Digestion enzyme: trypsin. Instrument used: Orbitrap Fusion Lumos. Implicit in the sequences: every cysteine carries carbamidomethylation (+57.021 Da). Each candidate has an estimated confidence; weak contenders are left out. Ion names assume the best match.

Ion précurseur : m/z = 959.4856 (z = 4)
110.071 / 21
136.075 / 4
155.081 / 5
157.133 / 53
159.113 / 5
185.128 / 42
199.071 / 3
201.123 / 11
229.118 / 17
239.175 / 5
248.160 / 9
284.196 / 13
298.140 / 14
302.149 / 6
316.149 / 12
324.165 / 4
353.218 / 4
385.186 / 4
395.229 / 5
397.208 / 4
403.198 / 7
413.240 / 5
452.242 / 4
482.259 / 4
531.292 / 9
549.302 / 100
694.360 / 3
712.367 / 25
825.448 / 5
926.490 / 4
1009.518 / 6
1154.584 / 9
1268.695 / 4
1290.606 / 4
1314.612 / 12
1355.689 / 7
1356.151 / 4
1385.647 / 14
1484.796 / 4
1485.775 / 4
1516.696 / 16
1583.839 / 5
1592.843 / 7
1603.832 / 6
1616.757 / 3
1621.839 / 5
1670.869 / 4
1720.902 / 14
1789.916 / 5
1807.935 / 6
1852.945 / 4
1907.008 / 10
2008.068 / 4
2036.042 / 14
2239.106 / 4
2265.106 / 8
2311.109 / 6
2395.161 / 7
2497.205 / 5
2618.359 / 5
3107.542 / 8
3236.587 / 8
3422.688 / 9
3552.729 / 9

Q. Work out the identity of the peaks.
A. 110.07 immonium H, 136.08 immonium Y, 155.08 int PG, 157.13 a2+, 185.13 b2+, 201.12 int IS, 229.12 int VE, 248.16 y2+, 284.20 b3+, 298.14 int VES-H2O, 302.15 int PGF, 316.15 int VES, 324.17 int VSH, 395.23 y3+, 403.20 int PGFT, 413.24 b4+, 482.26 b5-H2O+, 531.29 y5-H2O+, 549.30 y5+, 694.36 y6-H2O+, 712.37 y6+, 825.45 y7+, 926.49 y8+, 1154.58 y11+, 1314.61 y12+, 1385.65 y13+, 1516.70 y14+, 2618.36 y24+, 3107.54 y28+, 3236.59 y29+, 3422.69 y31+

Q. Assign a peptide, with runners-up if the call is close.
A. AIVESVESCEISLRPLLVSHVMACGGNTLYPGFTK
Certainty: near certain
Runners-up: none found

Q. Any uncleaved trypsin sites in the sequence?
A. None present.

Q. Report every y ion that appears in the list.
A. y2, y3, y5, y6, y7, y8, y11, y12, y13, y14, y24, y28, y29 and y31.